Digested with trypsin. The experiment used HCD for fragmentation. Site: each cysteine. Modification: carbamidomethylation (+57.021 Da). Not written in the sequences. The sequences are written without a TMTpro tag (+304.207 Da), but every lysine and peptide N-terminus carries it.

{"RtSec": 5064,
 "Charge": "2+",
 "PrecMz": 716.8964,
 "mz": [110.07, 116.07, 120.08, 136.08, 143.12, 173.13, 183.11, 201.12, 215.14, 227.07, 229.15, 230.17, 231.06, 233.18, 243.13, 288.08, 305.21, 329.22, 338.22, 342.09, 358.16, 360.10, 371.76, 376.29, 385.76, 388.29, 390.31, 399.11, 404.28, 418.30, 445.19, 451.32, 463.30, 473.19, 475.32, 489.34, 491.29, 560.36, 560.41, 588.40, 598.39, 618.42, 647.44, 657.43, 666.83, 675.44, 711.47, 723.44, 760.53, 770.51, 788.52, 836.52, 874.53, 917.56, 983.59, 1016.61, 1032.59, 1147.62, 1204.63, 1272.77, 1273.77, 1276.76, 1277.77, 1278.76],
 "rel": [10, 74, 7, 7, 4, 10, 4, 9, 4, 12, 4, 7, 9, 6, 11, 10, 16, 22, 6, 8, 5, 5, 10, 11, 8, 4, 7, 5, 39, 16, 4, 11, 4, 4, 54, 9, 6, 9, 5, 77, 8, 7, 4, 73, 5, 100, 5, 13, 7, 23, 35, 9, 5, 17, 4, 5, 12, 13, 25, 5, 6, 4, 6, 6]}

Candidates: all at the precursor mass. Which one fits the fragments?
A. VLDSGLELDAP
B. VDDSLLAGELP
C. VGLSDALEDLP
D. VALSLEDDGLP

VALSLEDDGLP, listed as D. Matched b and y ions by option: 2 for A, 4 for B, 4 for C and 11 for D.

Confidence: secure
Matched peaks: y1 116.07; internal LS-CO 173.13; internal LS-H2O 183.11; internal LS 201.12; internal LE-CO 215.14; y2 229.15; internal DD 231.06; internal LE 243.13; internal DDG 288.08; tag ion 305.21; internal EDD-H2O 342.09; internal LED 358.16; internal EDD 360.10; a1 376.29; b1 404.28; internal SLED 445.19; internal LEDD 473.19; b2 475.32; a3 560.41; b3 588.40; a4 647.44; b4-H2O 657.43; b4 675.44; a5 760.53; b5-H2O 770.51; b5 788.52; b6 917.56; b7 1032.59; b8 1147.62; b9 1204.63
Probably co-isolated: IAAYLFK [z=2] - y1 451.32; b2 489.34; y2 598.39; y3 711.47; b4 723.44; b5 836.52; y4 874.53; b6 983.59; y6 1016.61